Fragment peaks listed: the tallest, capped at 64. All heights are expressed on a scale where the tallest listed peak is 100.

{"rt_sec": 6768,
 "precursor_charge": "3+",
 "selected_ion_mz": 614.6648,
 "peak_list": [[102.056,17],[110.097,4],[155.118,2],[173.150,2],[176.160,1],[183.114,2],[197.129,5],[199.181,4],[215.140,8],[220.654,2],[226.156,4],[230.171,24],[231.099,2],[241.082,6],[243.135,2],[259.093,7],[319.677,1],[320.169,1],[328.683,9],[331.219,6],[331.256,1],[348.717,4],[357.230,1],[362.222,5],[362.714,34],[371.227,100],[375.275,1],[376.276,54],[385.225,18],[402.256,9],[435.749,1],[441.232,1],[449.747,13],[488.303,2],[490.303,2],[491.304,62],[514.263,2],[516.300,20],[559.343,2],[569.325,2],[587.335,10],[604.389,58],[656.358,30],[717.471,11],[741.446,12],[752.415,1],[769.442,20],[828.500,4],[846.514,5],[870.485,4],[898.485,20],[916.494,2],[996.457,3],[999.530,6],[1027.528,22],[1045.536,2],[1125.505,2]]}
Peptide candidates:
1. (tmt)-TANAS(ph)LEEIIDK(tmt) - high
Modifications: a TMT 6/10/11-plex tag on the N-terminus, phosphorylation on S5 and a TMT 6/10/11-plex tag on K12
Elemental formula: C71[13C]8H135N16[15N]2O29P
Calculated mass: 1840.9589 Da
Precursor error: +7.4 ppm
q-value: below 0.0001
From protein: Intermembrane lipid transfer protein VPS13C (Vps13c, Q8BX70)
Residues: 732-743
Taxon: Mus musculus
Precursor neutral mass: 1840.973 Da
Residues the ladder does not order: S5-E7
Peak assignments:
imm(E)	102.06
LE-CO internal	215.14
tag ion	230.17
EE-CO internal	231.10
EE-H2O internal	241.08
LE internal	243.14
EE internal	259.09
b1+	331.22
y1+	376.28
b2+	402.26
a3+	488.30
y2+	491.30
b3+	516.30
a4+	559.34
b4-H2O+	569.33
b4+	587.34
y3+	604.39
b5-H3PO4+	656.36
y4+	717.47
b6-H3PO4+	769.44
y5-H2O+	828.50
y5+	846.51
b7-H3PO4+	898.49
b7+	996.46
b8-H3PO4+	1027.53
b8+	1125.51

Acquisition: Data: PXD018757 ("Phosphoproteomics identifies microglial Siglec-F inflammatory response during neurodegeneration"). The sample originates from Mus musculus. Experimental condition: method: TMT labelled, phosphopeptide enrichment, LC-MS/MS. Proteolysis was carried out with trypsin. Fragmentation technique: HCD.